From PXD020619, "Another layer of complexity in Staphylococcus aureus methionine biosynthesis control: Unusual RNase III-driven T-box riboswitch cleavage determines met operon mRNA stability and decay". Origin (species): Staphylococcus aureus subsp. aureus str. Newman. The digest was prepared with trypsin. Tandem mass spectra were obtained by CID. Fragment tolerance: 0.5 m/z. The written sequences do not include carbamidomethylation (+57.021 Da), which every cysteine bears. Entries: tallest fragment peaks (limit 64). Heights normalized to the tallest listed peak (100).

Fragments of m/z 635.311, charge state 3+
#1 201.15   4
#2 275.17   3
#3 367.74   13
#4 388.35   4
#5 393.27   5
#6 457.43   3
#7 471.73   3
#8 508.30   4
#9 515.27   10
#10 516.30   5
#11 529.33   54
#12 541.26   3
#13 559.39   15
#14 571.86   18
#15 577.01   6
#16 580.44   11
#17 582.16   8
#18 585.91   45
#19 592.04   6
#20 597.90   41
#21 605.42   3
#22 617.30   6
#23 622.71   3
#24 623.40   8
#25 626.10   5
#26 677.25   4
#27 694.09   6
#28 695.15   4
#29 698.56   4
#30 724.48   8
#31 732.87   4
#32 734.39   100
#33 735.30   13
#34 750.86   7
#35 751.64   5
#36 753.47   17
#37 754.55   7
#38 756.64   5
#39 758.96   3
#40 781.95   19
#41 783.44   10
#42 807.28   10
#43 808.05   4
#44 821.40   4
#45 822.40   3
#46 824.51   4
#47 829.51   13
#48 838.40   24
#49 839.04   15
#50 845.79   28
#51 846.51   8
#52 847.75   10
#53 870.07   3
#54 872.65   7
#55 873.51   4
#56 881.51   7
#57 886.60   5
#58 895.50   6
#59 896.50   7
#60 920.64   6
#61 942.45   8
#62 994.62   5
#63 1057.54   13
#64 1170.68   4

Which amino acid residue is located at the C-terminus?
Arginine [R].

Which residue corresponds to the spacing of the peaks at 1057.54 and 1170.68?
Difference 113.14, in line with leucine or isoleucine (L/I) (residue mass 113.08).

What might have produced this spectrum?
DILDGKYDHIPEDAFR
Estimated confidence: very strong, 99%

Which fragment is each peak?
201.15 = a2 | 367.74 = y6²⁺ | 393.27 = y3 | 457.43 = b4 | 508.30 = y4 | 529.33 = b9²⁺ | 559.39 = y14³⁺ | 585.91 = b10²⁺ | 724.48 = y12²⁺ | 734.39 = y6 | 735.30 = y6 isotope | 756.64 = b13²⁺ | 781.95 = y13²⁺ | 829.51 = y7-H2O or y14-H2O²⁺ | 838.40 = y14²⁺ | 847.75 = y7 | 920.64 = b8 | 1057.54 = b9 | 1170.68 = b10

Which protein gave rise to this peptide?
ATP synthase subunit beta (atpD, A6QIU7), residues 436 to 451.

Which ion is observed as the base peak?
At m/z 734.39 the ion is y6, which denotes the last 6 residues (PEDAFR), charge 1+.